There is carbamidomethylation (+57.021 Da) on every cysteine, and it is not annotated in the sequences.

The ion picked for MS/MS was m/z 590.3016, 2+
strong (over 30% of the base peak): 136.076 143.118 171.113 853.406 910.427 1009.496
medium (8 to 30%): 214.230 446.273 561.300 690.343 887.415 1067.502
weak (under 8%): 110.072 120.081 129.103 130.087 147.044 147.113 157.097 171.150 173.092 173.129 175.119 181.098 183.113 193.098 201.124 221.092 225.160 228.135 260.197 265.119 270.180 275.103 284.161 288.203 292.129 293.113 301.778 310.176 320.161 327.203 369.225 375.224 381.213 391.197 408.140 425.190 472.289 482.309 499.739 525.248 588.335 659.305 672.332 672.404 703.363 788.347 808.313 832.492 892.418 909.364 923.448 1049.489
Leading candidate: AVVGYEDGTIR, 0.99
Modifications: none; Theoretical neutral mass: 1178.5932 Da; Mass error: -3.8 ppm; Backbone bonds with an ion: 8 of 10; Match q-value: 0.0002; From protein: Angio-associated migratory cell protein (AAMP, Q13685); Species: Homo sapiens; Order taken from the database: A1-V2, G8-T9
Assigned peaks: y1+ at 175.119; y2+ at 288.203; y4+ at 446.273; y5+ at 561.300; y6+ at 690.343; y7+ at 853.406; y8+ at 910.427; y9+ at 1009.496; b2+ at 171.113; b3+ at 270.180; b4+ at 327.203; y6-H2O+ at 672.332; a2+ at 143.118; internal VG-CO at 129.103; internal VG at 157.097; internal GY-CO at 193.098; internal GY at 221.092; internal YE-CO at 265.119; internal YE-H2O at 275.103; internal YE at 293.113; internal VGY at 320.161; internal YED at 408.140; Y immonium at 136.076

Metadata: Species: Homo sapiens. Recorded for this sample: strain: HEK293; material: cell lysate pull-down (bound fraction); extract: nanotrap immunoprecipitation. The proteins had been digested by trypsin. MS/MS acquired on Q Exactive HF. Note that fragments of known charge are reported as if singly charged.